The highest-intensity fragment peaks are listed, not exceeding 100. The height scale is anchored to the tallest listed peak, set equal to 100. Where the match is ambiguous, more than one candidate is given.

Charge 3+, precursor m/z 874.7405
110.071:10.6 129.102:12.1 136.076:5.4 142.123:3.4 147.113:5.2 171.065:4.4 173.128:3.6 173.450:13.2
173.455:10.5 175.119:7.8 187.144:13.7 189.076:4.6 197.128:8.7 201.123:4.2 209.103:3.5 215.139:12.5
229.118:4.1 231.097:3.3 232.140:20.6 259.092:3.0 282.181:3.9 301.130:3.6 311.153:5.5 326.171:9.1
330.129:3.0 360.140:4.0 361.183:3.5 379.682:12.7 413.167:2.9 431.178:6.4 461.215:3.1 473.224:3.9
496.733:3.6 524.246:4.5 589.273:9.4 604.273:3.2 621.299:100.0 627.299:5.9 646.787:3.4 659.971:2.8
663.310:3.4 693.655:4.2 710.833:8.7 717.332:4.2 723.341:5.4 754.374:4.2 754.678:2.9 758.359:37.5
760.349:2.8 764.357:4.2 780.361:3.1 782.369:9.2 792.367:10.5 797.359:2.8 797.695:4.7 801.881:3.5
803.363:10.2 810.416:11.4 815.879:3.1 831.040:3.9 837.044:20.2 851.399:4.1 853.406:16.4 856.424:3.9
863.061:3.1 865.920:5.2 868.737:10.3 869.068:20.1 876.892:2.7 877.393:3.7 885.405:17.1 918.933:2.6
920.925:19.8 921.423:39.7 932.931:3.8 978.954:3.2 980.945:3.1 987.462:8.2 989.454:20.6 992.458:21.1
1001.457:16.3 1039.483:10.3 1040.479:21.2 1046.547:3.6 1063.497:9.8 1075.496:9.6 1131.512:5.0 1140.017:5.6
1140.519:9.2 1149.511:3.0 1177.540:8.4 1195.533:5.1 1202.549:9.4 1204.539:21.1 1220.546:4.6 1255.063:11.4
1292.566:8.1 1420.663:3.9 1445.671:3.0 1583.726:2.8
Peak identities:
- y1 +R, 175.119
- y2 +G, 232.140
- y3 +E, 361.183
- y4 +Y, 524.246
- y5 +P, 621.299
- y5++, 311.153
- y6 +H, 758.359
- y6++, 379.682
- y7 +Y, 921.423
- y7++, 461.215
- y8 +A, 992.458
- y8++, 496.733
- y9 +A, 1063.497
- y10 +N, 1177.540
- y10++, 589.273
- y11 +D, 1292.566
- y11++, 646.787
- y12 +K, 1420.663
- y12++, 710.833
- y13 +Y, 1583.726
- y13++, 792.367
- y14++ +W, 885.405
- y15++ +A, 920.925
- y16++ +H, 989.454
- y18++ +AT, 1075.496
- y19++ +E, 1140.017
- y19+++, 760.349
- y20++ +E, 1204.539
- y20+++, 803.363
- y21++ +T, 1255.063
- y21+++, 837.044
- b2 +IT, 215.139
- b4 +EE, 473.224
- b7 +ATH, 782.369
- b8 +A, 853.406
- b9 +W, 1039.483
- b10 +Y, 1202.549
- b12 +KD, 1445.671
- b12++, 723.341
- b13++ +N, 780.361
- b14++ +A, 815.879
- b15++ +A, 851.399
- b16++ +Y, 932.931
- b17++ +H, 1001.457
- b19++ +PY, 1131.512
- y5-NH3, 604.273
- y14-NH3++, 876.892
- y16-NH3++, 980.945
- y20-H2O++, 1195.533
- b2-H2O, 197.128
- b3-H2O, 326.171
- b6-H2O, 627.299
- b7-H2O, 764.357
- a2, 187.144
- a7, 754.374
- precursor-H2O+++, 868.737
- precursor-NH3+++, 869.068
- HA internal, 209.103
- TE internal, 231.097
- EE internal, 259.092
- YH internal, 301.130
- EEA internal, 330.129
- TEE internal, 360.140
- TEEA internal, 431.178
- H immonium, 110.071
- Y immonium, 136.076
- y14-NH3++ isotope, 877.393
- y19++ isotope, 1140.519
Rank 1: ITEEATHAWYKDNAAYHPYEGR (99%)
Formula: C118H164N32O37; Monoisotopic mass: 2621.1935 Da; Error: +2.3 ppm; Protein: Membrane-bound NiFe hydrogenase large subunit (hydB, A0AA86DZD7); Observed mass: 2621.200 Da

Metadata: The study covers Sulfurospirillum multivorans and Sulfurospirillum cavolei NBRC 109482. Recorded for this sample: material: cells; extract: crude extract, short SDS gel cleanup. Proteins were digested with trypsin. Data were collected with HCD fragmentation on Orbitrap Fusion.